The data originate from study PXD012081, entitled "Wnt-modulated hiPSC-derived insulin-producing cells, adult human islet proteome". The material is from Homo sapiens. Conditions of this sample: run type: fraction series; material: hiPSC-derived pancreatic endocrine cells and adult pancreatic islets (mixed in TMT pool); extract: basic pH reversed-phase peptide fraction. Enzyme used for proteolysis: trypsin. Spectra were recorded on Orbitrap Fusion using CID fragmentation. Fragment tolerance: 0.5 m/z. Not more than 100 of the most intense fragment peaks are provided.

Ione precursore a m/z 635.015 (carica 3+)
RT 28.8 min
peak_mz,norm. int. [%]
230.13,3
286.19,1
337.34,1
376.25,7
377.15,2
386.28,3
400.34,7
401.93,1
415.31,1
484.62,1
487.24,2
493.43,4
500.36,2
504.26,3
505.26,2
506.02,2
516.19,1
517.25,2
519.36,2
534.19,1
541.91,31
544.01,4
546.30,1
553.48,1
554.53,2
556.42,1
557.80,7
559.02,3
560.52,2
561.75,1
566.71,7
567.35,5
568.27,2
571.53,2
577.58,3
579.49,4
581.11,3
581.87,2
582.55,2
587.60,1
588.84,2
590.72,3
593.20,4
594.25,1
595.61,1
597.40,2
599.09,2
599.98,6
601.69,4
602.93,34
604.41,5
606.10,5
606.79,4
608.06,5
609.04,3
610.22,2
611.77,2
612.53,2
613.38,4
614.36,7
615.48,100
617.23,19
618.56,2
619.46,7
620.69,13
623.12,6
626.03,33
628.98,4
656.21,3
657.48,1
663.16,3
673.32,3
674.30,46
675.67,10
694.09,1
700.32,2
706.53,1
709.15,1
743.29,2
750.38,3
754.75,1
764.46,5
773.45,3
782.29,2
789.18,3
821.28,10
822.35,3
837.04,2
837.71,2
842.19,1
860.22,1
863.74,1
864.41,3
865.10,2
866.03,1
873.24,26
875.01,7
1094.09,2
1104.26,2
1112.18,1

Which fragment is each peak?
376.25 (y1), 606.10 (y3), 663.16 (y4), 750.38 (y5), 821.28 (y6), 504.26 (y8++), 617.23 (y10++), 541.91 (b9++), 620.69 (b11++), 782.29 (b6-NH3), 377.15 (y1 isotope), 822.35 (y6 isotope)

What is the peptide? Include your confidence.
1. (tmt)-GGARVEPADASGTEK(tmt) (99%)

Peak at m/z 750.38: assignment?
What appears at m/z 750.38 is y5, namely the last 5 residues (SGTEK), charge 1+.